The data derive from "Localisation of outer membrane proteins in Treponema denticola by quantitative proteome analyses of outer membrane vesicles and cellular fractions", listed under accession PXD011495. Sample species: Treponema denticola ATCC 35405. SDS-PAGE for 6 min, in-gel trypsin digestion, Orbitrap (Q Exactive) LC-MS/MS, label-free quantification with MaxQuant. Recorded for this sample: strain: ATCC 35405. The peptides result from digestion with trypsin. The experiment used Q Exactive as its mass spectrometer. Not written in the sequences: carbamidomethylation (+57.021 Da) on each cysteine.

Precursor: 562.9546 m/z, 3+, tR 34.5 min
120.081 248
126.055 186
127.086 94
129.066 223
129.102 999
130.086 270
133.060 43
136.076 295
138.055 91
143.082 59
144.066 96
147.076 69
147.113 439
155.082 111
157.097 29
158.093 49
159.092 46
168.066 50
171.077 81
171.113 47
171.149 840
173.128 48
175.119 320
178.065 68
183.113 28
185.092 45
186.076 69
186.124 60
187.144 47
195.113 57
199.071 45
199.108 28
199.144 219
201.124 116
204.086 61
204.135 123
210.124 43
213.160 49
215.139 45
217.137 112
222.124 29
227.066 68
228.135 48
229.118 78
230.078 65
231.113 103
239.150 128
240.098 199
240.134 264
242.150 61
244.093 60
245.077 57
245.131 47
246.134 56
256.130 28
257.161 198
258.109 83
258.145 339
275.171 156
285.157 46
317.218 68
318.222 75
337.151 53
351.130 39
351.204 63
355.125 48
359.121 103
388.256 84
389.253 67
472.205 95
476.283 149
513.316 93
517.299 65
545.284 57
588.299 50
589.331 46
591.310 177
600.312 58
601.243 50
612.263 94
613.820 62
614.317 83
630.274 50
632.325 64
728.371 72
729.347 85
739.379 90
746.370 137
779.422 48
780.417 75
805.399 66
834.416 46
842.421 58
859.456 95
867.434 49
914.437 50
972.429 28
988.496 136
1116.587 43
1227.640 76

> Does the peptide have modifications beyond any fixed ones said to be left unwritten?
No.

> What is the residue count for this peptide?
14 amino acid residues.

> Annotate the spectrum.
147.113,y1+
275.171,y2+
388.256,y3+
517.299,y4+
632.325,y5+
746.370,y6+
859.456,y7+
988.496,y8+
1116.587,y9+
199.144,b2+
129.102,y1-H2O+
130.086,y1-NH3+
257.161,y2-H2O+
258.145,y2-NH3+
614.317,y5-H2O+
729.347,y6-NH3+
842.421,y7-NH3+
613.820,y10-H2O++
171.149,a2+
359.121,int. NDE
472.205,int. VEDQ

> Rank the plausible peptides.
* VVEDQKEINDEIQK - 99%

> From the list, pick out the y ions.
y1, y2, y3, y4, y5, y6, y7, y8 and y9.